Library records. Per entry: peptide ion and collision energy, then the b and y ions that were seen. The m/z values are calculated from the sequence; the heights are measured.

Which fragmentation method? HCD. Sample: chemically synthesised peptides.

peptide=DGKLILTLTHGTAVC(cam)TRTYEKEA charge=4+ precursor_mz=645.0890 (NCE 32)
219.0975 24 y2+
301.1506 52 b3+
347.1925 26 y3+
414.2347 100 b4+
527.3188 34 b5+
541.5912 50 y14+++
546.8242 11 b10++
575.2738 23 y15+++
612.9685 13 y16+++
640.4028 15 b6+
646.6511 48 y17+++
684.3457 61 y18+++
701.3736 19 b19+++
722.0404 68 y19+++
741.4505 21 b7+
743.3538 89 y13++
744.3878 52 b20+++
759.7351 67 y20+++
787.0861 22 b21+++
811.8832 92 y14++
862.4070 50 y15++
955.5823 19 b9+
969.4729 27 y17++
1026.0149 23 y18++

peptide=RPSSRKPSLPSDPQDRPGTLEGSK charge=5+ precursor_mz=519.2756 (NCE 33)
147.1128 9 y1+
234.1448 4 y2+
254.1611 1 b2+
291.1663 12 y3+
292.6668 1 b5++
337.2016 2 b9+++
356.7143 3 b6++
369.5525 4 b10+++
394.7111 1 y8++
398.5632 4 b11+++
405.2407 1 b7++
420.2089 6 y4+
428.8896 65 y12+++
436.9055 24 b12+++
448.7567 6 b8++
467.2319 1 y13+++
469.2564 1 b13+++
472.7616 5 y9++
505.2987 42 b9++
528.5935 11 y15+++
530.2751 21 y10++
533.2930 3 y5+
553.8251 1 b10++
584.3263 2 b5+
594.3044 25 y11++
595.2989 6 y17+++
597.3411 11 b11++
602.3186 1 b16+++
642.8307 100 y12++
654.8546 68 b12++
687.3593 4 b19+++
691.3621 3 y7+
743.8602 10 y14++
788.4149 4 y8+
792.3867 9 y15++
944.5160 2 y9+
1059.5430 2 y10+

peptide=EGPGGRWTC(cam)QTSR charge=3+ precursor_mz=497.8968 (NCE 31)
175.1190 14 y1+
187.0713 2 b2+
262.1510 6 y2+
326.1476 3 y5++
363.1987 22 y3+
421.2012 3 b8++
491.2572 30 y4+
547.7617 7 y8++
576.2723 51 y9++
604.7831 100 y10++
651.2879 28 y5+
653.3094 43 y11++
681.8202 15 y12++
752.3356 7 y6+
938.4149 1 y7+

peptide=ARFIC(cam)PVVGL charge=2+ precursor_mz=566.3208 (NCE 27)
132.1019 36 y1+
189.1234 40 y2+
288.1918 28 y3+
324.6679 16 b5++
373.1943 23 b6++
422.7285 39 b7++
500.7735 19 b9++
648.3286 58 b5+
844.4498 100 b7+
943.5182 62 b8+
1000.5397 28 b9+

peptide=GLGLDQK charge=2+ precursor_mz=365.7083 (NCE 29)
147.1128 15 y1+
171.1128 46 b2+
228.1343 7 b3+
252.1448 1 y4++
275.1714 24 y2+
337.1976 1 y6++
390.1983 33 y3+
503.2824 10 y4+
560.3038 100 y5+

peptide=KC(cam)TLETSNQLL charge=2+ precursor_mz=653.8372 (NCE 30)
132.1019 17 y1+
245.1860 52 y2+
289.1329 11 b2+
316.6573 2 b5++
367.1811 7 b6++
373.2445 4 y3+
390.1806 10 b3+
410.6971 2 b7++
467.7186 41 b8++
487.2875 1 y4+
503.2646 26 b4+
531.7479 100 b9++
588.2899 20 b10++
632.3073 53 b5+
675.3672 2 y6+
733.3549 35 b6+
804.4098 1 y7+
820.3869 33 b7+
934.4299 30 b8+
1062.4884 93 b9+
1175.5725 6 b10+

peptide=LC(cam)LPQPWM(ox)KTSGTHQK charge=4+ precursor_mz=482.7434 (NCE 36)
147.1128 38 y1+
274.1220 100 b2+
275.1714 16 y2+
387.2061 66 b3+
412.2303 17 y3+
513.2780 3 y4+
517.2584 12 y9++
570.2994 15 y5+
610.2980 19 y10++
657.3315 25 y6+
658.8244 54 y11++
758.3792 42 y7+
771.3801 5 y13++
886.4741 26 y8+
1033.5095 11 y9+

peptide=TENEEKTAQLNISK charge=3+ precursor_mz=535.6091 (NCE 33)
147.1128 21 y1+
231.0975 89 b2+
234.1448 67 y2+
287.6816 1 y5++
345.1405 6 b3+
347.2289 19 y3+
351.7109 1 y6++
416.6878 1 b7++
437.7533 1 y8++
452.2064 2 b8++
461.2718 31 y4+
474.1831 4 b4+
501.8008 15 y9++
516.2357 2 b9++
566.3220 17 y10++
572.7776 1 b10++
574.3559 35 y5+
629.7991 1 b11++
630.8433 12 y11++
687.8648 100 y12++
702.4145 23 y6+
731.3206 2 b6+
752.3861 20 y13++
773.4516 28 y7+
832.3683 2 b7+
874.4993 43 y8+
903.4054 1 b8+
1002.5942 14 y9+
1031.4640 1 b9+
1131.6368 9 y10+
1260.6794 1 y11+

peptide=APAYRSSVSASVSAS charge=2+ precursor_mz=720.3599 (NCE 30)
106.0499 11 y1+
169.0972 27 b2+
177.0870 29 y2+
240.1343 38 b3+
264.1190 31 y3+
363.1874 8 y4+
460.2352 34 b9++
495.7538 36 b10++
521.2566 26 y6+
539.2698 76 b11++
559.2987 9 b5+
588.8040 16 b12++
600.7964 9 y12++
632.3200 46 b13++
667.8386 11 b14++
733.3628 18 b7+
832.4312 54 b8+
919.4632 42 b9+
990.5003 71 b10+
1077.5323 100 b11+
1176.6007 88 b12+
1263.6328 29 b13+

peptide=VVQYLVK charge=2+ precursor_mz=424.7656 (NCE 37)
147.1128 100 y1+
199.1441 39 b2+
246.1812 98 y2+
327.2027 16 b3+
359.2653 51 y3+
375.2314 1 y6++
490.2660 2 b4+
522.3286 49 y4+
650.3872 36 y5+
749.4556 31 y6+

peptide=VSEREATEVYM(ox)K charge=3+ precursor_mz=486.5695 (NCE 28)
147.1128 3 y1+
187.1077 6 b2+
229.1094 1 y3++
278.6436 2 y4++
294.1482 7 y2+
301.1506 1 b5++
336.6692 1 b6++
387.1931 1 b7++
393.6888 1 y6++
451.7143 3 b8++
457.2115 16 y3+
472.2514 1 b4+
501.2485 1 b9++
556.2800 14 y4+
571.7792 3 y9++
601.2940 2 b5+
636.3005 21 y10++
656.2979 3 b11++
672.3311 9 b6+
679.8165 100 y11++
685.3225 11 y5+
773.3788 5 b7+
786.3702 4 y6+
857.4073 1 y7+
902.4214 13 b8+
1001.4898 1 b9+

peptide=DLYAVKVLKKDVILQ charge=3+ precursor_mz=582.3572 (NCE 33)
147.0764 100 y1+
229.1183 43 b2+
260.1605 33 y2+
373.2445 1 y3+
392.1816 19 b3+
463.2187 17 b4+
562.2871 5 b5+
579.8659 2 b10++
592.3923 4 y10++
637.3793 5 b11++
641.9265 5 y11++
677.4450 14 y12++
686.9136 13 b12++
715.4349 2 y6+
743.4556 22 b13++
758.9767 33 y13++
789.4505 5 b7+
799.9976 14 b14++
843.5298 2 y7+
902.5346 2 b8+
956.6139 2 y8+
1055.6823 2 y9+